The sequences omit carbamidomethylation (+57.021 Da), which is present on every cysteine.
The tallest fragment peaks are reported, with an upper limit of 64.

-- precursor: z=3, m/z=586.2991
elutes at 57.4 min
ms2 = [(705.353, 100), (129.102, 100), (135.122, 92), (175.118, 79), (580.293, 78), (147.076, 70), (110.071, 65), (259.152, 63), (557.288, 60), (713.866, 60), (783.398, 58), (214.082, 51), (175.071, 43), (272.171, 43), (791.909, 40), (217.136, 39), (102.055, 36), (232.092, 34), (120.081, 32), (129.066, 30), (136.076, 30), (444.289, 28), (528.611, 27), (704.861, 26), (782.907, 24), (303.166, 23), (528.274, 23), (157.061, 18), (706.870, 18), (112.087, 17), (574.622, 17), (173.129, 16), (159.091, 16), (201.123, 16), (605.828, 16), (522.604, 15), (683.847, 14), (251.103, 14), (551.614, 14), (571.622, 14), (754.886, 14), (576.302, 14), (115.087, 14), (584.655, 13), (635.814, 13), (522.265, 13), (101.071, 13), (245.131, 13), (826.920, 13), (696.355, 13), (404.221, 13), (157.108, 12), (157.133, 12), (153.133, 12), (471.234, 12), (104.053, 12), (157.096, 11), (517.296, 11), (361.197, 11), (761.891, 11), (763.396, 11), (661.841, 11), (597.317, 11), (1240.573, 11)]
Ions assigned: [(175.12, "y1"), (361.20, "y2"), (517.30, "y3"), (259.15, "y3++"), (471.23, "y7++"), (605.83, "y9++"), (713.87, "y11++"), (763.40, "y12++"), (791.91, "y13++"), (528.27, "y13+++"), (557.29, "y14+++"), (175.07, "b2"), (232.09, "b3"), (1240.57, "b12"), (157.11, "y1-H2O"), (597.32, "y9-NH3++"), (661.84, "y10-NH3++"), (704.86, "y11-H2O++"), (705.35, "y11-NH3++"), (754.89, "y12-NH3++"), (782.91, "y13-H2O++"), (783.40, "y13-NH3++"), (826.92, "y14-NH3++"), (157.06, "b2-H2O"), (214.08, "b3-H2O"), (147.08, "a2"), (580.29, "precursor-H2O+++"), (129.10, "internal-GV-CO"), (157.10, "internal-GV"), (102.06, "E immonium"), (110.07, "H immonium"), (112.09, "R-NH3 immonium"), (159.09, "W immonium"), (528.61, "y13+++ M+1")]
Peptide candidates: {"SSGVSEIRHTADRWR": "99%"}
Monoisotopic mass: 1755.8765 Da; Error: -0.6 ppm; Matched intensity: 66%; Bond coverage: 9 of 14; Source protein: Heat shock protein beta-1 (HSPB1, P04792); Location: 82-96; Taxon: Homo sapiens

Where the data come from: The specimen is from Homo sapiens. Fragmentation mode: HCD.